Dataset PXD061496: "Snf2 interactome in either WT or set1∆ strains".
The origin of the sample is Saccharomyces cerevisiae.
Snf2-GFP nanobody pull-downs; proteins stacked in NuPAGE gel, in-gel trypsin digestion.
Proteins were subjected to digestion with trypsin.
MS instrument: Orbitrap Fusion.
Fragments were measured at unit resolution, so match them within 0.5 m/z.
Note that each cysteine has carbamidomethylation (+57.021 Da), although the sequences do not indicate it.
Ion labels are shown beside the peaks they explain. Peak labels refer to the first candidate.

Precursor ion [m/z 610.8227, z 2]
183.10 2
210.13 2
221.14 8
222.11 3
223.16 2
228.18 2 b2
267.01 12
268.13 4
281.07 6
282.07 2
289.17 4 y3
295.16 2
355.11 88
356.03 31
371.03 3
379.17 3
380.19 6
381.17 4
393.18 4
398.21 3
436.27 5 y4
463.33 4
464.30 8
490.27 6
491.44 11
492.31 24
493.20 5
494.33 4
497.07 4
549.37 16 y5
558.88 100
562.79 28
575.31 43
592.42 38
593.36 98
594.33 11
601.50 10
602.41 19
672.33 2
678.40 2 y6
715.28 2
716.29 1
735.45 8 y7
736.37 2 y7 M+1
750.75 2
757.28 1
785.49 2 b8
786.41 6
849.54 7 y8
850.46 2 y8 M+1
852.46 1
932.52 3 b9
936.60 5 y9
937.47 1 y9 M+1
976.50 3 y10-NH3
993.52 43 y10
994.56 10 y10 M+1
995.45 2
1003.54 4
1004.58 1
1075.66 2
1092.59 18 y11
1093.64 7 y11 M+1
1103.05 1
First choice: KVGSNGELFGGR - 99%
Calculated monoisotopic mass: 1219.6309 Da | Error: -0.1 ppm | Share of listed intensity explained: 18% | Bonds covered: 9 of 11 | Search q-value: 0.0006 | Organism: Saccharomyces cerevisiae | Neutral mass: 1219.631 Da